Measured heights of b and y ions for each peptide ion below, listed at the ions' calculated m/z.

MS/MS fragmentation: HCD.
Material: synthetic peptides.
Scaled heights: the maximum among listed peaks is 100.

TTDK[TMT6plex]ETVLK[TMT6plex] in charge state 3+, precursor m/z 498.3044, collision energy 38
{203.1026, 13} b2 / {318.1296, 3} b3 / {338.1974, 6} b4²⁺ / {376.2757, 67} y1 / {402.7187, 2} b5²⁺ / {453.2425, 1} b6²⁺
{489.3598, 100} y2 / {588.4282, 41} y3 / {645.9053, 18} y7²⁺ / {675.3875, 8} b4 / {689.4759, 22} y4 / {696.4291, 3} y8²⁺
{804.4301, 7} b5 / {818.5185, 7} y5 / {905.4777, 3} b6

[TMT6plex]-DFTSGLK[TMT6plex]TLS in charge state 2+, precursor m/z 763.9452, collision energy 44
{106.0499, 1} y1 / {345.1971, 100} b1 / {492.2656, 31} b2 / {593.3132, 19} b3 / {604.3580, 9} b7²⁺ / {654.8818, 4} b8²⁺
{677.4395, 11} y4 / {680.3453, 16} b4 / {737.3668, 39} b5 / {847.5450, 4} y6 / {850.4508, 15} b6 / {934.5771, 3} y7
{1035.6248, 2} y8

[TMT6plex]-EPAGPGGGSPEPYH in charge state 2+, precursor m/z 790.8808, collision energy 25
{156.0768, 83} y1 / {319.1401, 8} y2 / {359.2128, 55} b1 / {416.1928, 100} y3 / {527.3027, 9} b3 / {545.2354, 2} y4
{584.3242, 11} b4 / {611.7780, 6} y13²⁺ / {642.2882, 27} y5 / {729.3203, 4} y6 / {738.3984, 4} b6 / {786.3417, 3} y7
{795.4199, 5} b7 / {843.3632, 3} y8 / {852.4413, 7} b8 / {939.4733, 36} b9 / {997.4374, 4} y10 / {1036.5261, 1} b10
{1054.4589, 4} y11 / {1125.4960, 1} y12 / {1165.5687, 59} b11 / {1222.5487, 20} y13 / {1425.6848, 19} b13

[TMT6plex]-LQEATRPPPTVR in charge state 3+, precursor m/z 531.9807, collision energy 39
{175.1190, 66} y1 / {274.1874, 3} y2 / {285.1739, 12} y5²⁺ / {333.7003, 19} y6²⁺ / {343.2543, 16} b1 / {464.7743, 69} b6²⁺
{471.3128, 22} b2 / {472.2878, 16} y4 / {497.7932, 31} y9²⁺ / {513.3007, 6} b7²⁺ / {562.3146, 6} y10²⁺ / {569.3406, 25} y5
{600.3555, 41} b3 / {626.3439, 12} y11²⁺ / {660.8773, 31} b10²⁺ / {666.3933, 100} y6 / {671.3926, 22} b4 / {710.4115, 16} b11²⁺
{772.4402, 9} b5

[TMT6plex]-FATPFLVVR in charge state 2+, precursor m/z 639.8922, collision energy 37
{175.1190, 71} y1 / {274.1874, 8} y2 / {373.2558, 6} y3 / {377.2386, 33} b1 / {448.2757, 32} b2 / {486.3398, 6} y4
{549.3234, 61} b3 / {633.4083, 3} y5 / {730.4610, 52} y6 / {793.4446, 100} b5 / {831.5087, 32} y7 / {902.5458, 57} y8
{906.5287, 88} b6 / {1005.5970, 50} b7 / {1104.6655, 23} b8

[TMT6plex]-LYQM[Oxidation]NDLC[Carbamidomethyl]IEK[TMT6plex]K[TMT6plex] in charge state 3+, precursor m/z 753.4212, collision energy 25
{343.2543, 29} b1 / {367.2704, 29} y2²⁺ / {624.8911, 100} y6²⁺ / {958.5047, 43} y11²⁺ / {1010.4814, 43} b6